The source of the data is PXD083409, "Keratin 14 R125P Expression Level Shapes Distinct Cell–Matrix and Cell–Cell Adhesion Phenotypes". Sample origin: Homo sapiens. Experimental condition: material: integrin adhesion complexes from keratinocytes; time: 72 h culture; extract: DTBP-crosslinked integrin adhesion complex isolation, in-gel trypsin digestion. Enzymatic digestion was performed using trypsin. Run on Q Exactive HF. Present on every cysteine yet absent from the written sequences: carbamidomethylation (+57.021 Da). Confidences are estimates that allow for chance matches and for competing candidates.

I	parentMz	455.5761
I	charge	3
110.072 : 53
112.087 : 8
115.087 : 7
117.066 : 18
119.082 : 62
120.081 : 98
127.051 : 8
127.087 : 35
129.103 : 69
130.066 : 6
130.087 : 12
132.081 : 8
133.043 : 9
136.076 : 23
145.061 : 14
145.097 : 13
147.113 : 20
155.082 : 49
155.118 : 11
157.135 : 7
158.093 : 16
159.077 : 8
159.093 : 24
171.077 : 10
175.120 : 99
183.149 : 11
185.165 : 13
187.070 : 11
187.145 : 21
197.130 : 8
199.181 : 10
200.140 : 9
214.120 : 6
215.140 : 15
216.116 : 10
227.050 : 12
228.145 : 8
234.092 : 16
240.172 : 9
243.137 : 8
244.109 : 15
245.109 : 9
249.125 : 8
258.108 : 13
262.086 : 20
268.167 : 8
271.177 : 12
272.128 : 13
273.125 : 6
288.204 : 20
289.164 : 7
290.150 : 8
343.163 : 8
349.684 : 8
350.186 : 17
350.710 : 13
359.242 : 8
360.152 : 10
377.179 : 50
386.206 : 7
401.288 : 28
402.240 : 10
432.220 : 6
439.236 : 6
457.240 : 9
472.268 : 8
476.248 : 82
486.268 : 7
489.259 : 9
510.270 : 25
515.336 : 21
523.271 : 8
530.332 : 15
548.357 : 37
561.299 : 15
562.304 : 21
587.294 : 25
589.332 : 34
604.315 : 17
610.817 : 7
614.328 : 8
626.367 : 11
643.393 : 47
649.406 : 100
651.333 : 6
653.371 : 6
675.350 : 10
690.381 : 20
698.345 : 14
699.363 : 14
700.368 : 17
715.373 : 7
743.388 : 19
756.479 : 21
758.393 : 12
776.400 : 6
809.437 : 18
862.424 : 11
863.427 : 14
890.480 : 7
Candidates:
- AKDAAFATLVSDR, near certain, 99%
Modified residues: none
Theoretical neutral mass: 1363.7096 Da
Mass error: -2.3 ppm
Intensity explained: 30%
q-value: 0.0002
Organism: Homo sapiens
Order not shown by the fragments: A1-K2, D3-A4
Peak assignments: {"175.120": "y1", "290.150": "y2", "377.179": "y3", "476.248": "y4", "589.332": "y5", "690.381": "y6", "200.140": "b2", "386.206": "b4", "457.240": "b5", "604.315": "b6", "675.350": "b7", "776.400": "b8", "158.093": "y1-NH3", "360.152": "y3-NH3", "890.480": "y8-H2O", "439.236": "b5-H2O", "758.393": "b8-H2O", "486.268": "b10-NH3 2+", "587.294": "b12-NH3 2+", "258.108": "int DAA", "112.087": "immonium R-NH3", "120.081": "immonium F"}